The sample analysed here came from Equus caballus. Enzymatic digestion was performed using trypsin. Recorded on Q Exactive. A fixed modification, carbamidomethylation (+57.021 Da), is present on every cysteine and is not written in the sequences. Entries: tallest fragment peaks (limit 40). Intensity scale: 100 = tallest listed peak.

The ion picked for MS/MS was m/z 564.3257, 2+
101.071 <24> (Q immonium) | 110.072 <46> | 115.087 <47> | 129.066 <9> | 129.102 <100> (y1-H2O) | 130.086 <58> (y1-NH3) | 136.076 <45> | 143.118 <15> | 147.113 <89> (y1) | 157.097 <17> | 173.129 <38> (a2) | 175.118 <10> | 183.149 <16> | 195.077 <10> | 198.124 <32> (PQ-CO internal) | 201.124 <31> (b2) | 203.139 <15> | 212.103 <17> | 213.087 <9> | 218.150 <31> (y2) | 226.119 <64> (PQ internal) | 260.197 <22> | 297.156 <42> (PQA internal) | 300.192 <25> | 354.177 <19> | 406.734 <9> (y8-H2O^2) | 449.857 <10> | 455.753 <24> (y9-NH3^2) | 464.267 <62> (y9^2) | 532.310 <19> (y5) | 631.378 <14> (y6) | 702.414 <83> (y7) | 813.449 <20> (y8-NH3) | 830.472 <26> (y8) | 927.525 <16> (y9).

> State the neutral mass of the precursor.
1126.637 Da, calculated as (m/z − 1.00728) × 2.

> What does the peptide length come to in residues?
11 residues in total.

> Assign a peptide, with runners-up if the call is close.
LSPQAVNSIAK
Posterior probability: 0.99

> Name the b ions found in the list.
b2.